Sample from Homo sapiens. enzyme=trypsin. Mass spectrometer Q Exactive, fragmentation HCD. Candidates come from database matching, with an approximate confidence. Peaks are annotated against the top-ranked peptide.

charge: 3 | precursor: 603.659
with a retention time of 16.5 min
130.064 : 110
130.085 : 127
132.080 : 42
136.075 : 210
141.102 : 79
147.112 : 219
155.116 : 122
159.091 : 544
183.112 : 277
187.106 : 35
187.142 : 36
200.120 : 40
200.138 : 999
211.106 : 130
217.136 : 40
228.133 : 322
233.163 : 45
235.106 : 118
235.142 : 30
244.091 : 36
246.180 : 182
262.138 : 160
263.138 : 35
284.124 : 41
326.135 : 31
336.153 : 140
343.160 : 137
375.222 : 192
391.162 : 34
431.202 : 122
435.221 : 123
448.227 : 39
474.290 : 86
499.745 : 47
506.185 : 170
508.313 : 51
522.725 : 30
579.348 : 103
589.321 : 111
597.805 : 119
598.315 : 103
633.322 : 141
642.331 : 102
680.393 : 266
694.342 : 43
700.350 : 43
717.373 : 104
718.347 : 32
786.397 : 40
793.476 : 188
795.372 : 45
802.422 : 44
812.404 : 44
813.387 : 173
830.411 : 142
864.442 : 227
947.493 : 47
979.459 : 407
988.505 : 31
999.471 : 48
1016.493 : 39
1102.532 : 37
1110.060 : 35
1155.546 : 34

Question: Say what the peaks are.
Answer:
m/z 147.112: y1
m/z 246.180: y2
m/z 508.313: y4
m/z 579.348: y5
m/z 680.393: y6
m/z 793.476: y7
m/z 448.227: b3
m/z 642.331: b5
m/z 830.411: b7
m/z 1016.493: b8
m/z 130.085: y1-NH3
m/z 431.202: b3-NH3
m/z 812.404: b7-H2O
m/z 813.387: b7-NH3
m/z 999.471: b8-NH3
m/z 499.745: b8-H2O++
m/z 336.153: internal TAY
m/z 435.221: internal TAYV
m/z 136.075: Y immonium
m/z 159.091: W immonium

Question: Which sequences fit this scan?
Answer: QYRPPSTWLTAYVVK, 99%

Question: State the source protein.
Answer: Complement C3 (C3, Q2UVX4, Bos taurus), residues 1069 to 1083.

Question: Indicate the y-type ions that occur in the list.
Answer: y1, y2, y4, y5, y6 and y7.

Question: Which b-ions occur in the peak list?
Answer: b3, b5, b7 and b8.

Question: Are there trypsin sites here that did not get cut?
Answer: Zero.